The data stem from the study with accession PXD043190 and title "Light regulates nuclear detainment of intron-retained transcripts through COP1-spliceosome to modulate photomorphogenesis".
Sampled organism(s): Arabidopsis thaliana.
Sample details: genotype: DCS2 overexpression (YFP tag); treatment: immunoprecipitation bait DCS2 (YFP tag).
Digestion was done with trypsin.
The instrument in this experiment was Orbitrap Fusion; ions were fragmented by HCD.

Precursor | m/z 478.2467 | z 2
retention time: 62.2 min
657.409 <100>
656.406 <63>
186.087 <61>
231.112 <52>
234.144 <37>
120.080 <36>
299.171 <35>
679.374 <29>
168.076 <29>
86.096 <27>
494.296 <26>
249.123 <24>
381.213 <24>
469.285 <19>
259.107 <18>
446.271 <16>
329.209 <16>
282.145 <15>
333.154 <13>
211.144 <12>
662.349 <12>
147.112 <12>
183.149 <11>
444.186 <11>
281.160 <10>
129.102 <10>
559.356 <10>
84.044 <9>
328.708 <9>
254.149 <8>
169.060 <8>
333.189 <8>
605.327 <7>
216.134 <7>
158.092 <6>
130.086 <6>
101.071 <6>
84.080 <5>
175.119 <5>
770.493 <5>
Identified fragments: y1 +K at 147.112 | y2 +S at 234.144 | y3 +F at 381.213 | y4 +L at 494.296 | y6 +GQ at 679.374 | y1-H2O at 129.102 | y1-NH3 at 130.086 | y2-H2O at 216.134 | y5-NH3 at 605.327 | y6-NH3 at 662.349 | b2-H2O at 259.107 | b4-H2O at 444.186 | a2 at 249.123 | GQL internal at 299.171 | FGQ internal at 333.154 | immonium E-H2O at 84.044 | immonium K-NH3 at 84.080 | immonium L/I at 86.096 | immonium Q at 101.071 | immonium F at 120.080
Call: EFGQLFSK
Certainty: 99%
Next best: none found
Modified residues: none | Calculated mass: 954.4811 Da | Error: -2.3 ppm | Explained intensity: 43% | Measured neutral mass: 954.479 Da | Order not fixed by the main ion series: E1-F2, G3-Q4